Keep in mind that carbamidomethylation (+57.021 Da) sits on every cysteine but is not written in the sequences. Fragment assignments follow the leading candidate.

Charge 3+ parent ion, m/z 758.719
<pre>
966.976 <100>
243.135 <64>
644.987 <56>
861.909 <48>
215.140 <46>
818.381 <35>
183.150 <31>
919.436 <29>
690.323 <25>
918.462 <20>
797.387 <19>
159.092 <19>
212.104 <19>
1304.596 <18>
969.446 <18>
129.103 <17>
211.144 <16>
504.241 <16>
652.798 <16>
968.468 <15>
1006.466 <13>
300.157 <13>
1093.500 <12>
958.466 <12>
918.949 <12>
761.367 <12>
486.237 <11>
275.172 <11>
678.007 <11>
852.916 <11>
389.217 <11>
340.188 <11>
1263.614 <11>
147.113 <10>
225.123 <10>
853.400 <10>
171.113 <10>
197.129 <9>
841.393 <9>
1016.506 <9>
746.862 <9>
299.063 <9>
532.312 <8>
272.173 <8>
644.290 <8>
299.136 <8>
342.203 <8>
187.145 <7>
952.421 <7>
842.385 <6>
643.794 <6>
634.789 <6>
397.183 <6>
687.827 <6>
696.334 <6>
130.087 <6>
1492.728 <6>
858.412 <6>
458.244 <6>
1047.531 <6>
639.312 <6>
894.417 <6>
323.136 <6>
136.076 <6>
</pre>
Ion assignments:
y1 +K 147.11
y3 +GA 275.17
y6 +SGL 532.31
y10 1047.53
y12 +SE 1263.61
y13^2 +Q 696.33
y14 +T 1492.73
y14^2 746.86
y15^2 +T 797.39
y16^2 +E 861.91
y18^2 +PI 966.98
y18^3 644.99
y19^2 +V 1016.51
y19^3 678.01
b2 +EL 243.14
b3 +V 342.20
y1-H2O 129.10
y1-NH3 130.09
y13-NH3^2 687.83
y16-NH3^2 853.40
y18-NH3^2 958.47
b2-H2O 225.12
a2 215.14
int. GL 171.11
int. PI-CO 183.15
int. VP 197.13
int. PI 211.14
int. PIE 340.19
Possible identities:
1. ELVPIETTQSEEEEKSGLGAK - very high
Theoretical neutral mass: 2273.1275 Da
Share of listed intensity explained: 56%
Bond coverage: 11 of 20
Measured neutral mass: 2273.135 Da
Order taken from the database: E1-L2, P4-I5, S10-E11, E12-K15, S16-L18, G19-A20

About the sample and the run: Taxonomy: Homo sapiens. The experiment used HCD for fragmentation.